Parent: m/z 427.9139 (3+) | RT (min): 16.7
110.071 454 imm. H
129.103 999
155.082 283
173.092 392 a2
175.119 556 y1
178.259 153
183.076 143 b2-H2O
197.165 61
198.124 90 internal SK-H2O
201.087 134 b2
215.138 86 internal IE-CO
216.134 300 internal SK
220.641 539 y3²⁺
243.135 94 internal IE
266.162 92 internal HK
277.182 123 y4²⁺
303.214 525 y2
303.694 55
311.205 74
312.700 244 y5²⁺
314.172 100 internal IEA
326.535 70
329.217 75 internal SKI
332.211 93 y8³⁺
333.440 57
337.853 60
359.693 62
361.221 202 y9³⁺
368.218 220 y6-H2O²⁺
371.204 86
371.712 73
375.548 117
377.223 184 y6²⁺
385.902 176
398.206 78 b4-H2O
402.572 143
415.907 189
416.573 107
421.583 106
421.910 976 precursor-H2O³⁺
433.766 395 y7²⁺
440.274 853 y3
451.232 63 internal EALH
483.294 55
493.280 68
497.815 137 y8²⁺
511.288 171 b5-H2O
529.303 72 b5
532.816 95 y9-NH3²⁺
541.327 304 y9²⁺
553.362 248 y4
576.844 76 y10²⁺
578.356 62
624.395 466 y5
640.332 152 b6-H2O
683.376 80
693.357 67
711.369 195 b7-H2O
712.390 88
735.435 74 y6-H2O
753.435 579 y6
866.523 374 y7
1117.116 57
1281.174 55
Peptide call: EASKIEALHKR (confidence 0.99)
PTMs: none | Chemical formula: C55H96N18O17 | Theoretical neutral mass: 1280.7201 Da | Explained intensity: 75% | Bonds covered: 10 of 10 | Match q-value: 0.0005 | From protein: Cohesin subunit SA-2 (STAG2, Q8N3U4) | Residues the ladder does not order: none

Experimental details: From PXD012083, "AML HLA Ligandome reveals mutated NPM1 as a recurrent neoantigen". Derived from Homo sapiens. The sample: clinical group: acute myeloid leukemia; extract: HLA-bound peptides (immunoprecipitation). No digest: the peptides were measured without adding a protease. Fragmentation by HCD.